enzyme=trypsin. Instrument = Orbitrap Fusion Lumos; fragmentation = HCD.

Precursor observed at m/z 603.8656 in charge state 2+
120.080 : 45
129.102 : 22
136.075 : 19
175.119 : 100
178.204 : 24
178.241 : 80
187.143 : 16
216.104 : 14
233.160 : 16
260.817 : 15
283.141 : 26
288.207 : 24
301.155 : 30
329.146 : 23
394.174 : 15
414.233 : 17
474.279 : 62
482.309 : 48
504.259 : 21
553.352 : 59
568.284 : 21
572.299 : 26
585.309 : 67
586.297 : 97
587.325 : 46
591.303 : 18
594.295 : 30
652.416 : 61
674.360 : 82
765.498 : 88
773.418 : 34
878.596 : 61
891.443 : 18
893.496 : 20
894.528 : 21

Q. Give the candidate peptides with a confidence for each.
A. {"GDGVILVAPPLR": 0.99}

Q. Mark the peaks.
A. 175.119 y1; 288.207 y2; 329.146 b4; 482.309 y4; 553.352 y5; 652.416 y6; 765.498 y7; 878.596 y8

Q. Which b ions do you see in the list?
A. b4.